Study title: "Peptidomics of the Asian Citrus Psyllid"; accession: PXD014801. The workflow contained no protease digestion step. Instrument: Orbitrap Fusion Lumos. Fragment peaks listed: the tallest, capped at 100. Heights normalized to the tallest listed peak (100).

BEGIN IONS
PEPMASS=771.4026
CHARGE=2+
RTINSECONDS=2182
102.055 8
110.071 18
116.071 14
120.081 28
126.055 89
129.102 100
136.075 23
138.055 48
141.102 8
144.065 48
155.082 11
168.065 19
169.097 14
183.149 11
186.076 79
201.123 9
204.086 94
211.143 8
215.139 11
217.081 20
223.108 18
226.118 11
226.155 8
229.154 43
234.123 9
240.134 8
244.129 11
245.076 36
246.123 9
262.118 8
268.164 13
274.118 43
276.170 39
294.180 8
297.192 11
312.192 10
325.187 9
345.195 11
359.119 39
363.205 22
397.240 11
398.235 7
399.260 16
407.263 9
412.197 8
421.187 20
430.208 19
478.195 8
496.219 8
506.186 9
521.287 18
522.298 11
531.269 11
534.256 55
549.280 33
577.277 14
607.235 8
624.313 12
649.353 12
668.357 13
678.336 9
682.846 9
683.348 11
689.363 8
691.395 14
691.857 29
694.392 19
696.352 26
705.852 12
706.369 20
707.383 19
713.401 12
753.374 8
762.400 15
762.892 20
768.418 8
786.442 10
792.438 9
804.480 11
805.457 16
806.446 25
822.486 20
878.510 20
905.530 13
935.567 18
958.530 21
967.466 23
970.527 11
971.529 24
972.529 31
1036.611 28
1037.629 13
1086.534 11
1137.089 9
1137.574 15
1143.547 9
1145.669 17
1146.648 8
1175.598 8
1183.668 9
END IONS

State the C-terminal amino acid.
Leucine or isoleucine (L/I).

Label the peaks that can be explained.
m/z 399.260: y4
m/z 694.392: y7 +HTG
m/z 822.486: y8 +K
m/z 935.567: y9 +L
m/z 1036.611: y10 +T
m/z 1183.668: y11 +F
m/z 245.076: b2 +DE
m/z 359.119: b3 +N
m/z 506.186: b4 +F
m/z 607.235: b5 +T
m/z 1086.534: b9
m/z 1143.547: b10 +G
m/z 705.852: b13++ +PGI
m/z 804.480: y8-H2O
m/z 805.457: y8-NH3
m/z 967.466: b8-H2O
m/z 217.081: a2
m/z 478.195: a4
m/z 762.400: parent-H2O++
m/z 762.892: parent-NH3++
m/z 102.055: imm(E)
m/z 110.071: imm(H)
m/z 120.081: imm(F)

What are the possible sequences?
DENFTLKHTGPGIL
Reliability: near certain, 99%